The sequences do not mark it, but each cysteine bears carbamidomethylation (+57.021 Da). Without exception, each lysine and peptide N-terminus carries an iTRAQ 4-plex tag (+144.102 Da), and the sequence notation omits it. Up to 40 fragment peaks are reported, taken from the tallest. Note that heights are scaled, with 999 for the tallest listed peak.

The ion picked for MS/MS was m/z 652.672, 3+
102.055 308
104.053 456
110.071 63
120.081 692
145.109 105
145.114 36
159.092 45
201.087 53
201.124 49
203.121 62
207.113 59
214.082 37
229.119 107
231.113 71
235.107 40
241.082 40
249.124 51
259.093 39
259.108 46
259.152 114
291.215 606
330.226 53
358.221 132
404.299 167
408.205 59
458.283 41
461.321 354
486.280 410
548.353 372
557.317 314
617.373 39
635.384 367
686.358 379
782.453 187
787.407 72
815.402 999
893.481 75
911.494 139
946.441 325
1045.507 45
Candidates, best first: {"NVQAEEMVEFSSGLK": "secure, 99%"}
PTMs: only the fixed ones | Chemical formula: C79[13C]6H138N20[15N]2O28S | Calculated mass: 1954.9914 Da | Backbone bonds with an ion: 14 of 14 | Protein's organism: Mus musculus
Ion assignments: y1 (291.215), y2 (404.299), y3 (461.321), y4 (548.353), y5 (635.384), y6 (782.453), y7 (911.494), b1 (259.152), b2 (358.221), b3 (486.280), b4 (557.317), b5 (686.358), b6 (815.402), b7 (946.441), b8 (1045.507), y5-H2O (617.373), y7-H2O (893.481), a2 (330.226), a3 (458.283), a6 (787.407), AE internal (201.087), VE-CO internal (201.124), FS-CO internal (207.113), VE internal (229.119), FS internal (235.107), EE-H2O internal (241.082), EE internal (259.093), imm(E) (102.055), imm(M) (104.053), imm(F) (120.081), whole tag (145.109)

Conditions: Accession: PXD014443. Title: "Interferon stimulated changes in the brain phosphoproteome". Origin (species): Mus musculus. Sample conditions: material: primary astrocytes; extract: singly phosphorylated peptides; fraction: 2. Digestion enzyme: trypsin. The instrument was Q Exactive.